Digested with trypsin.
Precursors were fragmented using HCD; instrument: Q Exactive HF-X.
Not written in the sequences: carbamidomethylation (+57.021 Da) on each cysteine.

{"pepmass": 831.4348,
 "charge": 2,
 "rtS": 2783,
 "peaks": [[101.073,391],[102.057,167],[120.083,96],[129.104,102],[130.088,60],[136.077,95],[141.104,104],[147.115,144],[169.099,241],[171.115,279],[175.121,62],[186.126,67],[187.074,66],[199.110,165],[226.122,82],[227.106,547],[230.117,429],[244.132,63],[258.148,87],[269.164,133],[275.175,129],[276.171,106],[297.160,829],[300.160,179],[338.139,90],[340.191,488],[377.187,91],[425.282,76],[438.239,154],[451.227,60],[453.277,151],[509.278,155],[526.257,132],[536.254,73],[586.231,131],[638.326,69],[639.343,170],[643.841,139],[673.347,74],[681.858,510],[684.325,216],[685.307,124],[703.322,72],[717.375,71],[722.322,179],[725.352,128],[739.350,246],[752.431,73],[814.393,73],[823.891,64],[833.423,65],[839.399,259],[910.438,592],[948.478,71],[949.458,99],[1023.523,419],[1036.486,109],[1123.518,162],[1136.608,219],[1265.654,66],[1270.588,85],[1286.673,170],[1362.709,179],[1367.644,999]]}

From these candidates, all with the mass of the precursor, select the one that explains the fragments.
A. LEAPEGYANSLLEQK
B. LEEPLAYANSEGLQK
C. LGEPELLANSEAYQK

LGEPELLANSEAYQK, option C.

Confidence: very high, 99%
Identified fragments: {"101.073": "immonium Q", "102.057": "immonium E", "129.104": "y1-H2O", "130.088": "y1-NH3", "136.077": "immonium Y", "147.115": "y1", "171.115": "b2", "258.148": "y2-NH3", "275.175": "y2", "300.160": "b3", "340.191": "internal PEL", "438.239": "y3", "453.277": "internal PELL", "509.278": "y4", "526.257": "b5", "638.326": "y5", "639.343": "b6", "673.347": "y12-NH3^2", "681.858": "y12^2", "725.352": "y6", "752.431": "b7", "839.399": "y7", "910.438": "y8", "1023.523": "y9", "1136.608": "y10", "1265.654": "y11", "1362.709": "y12"}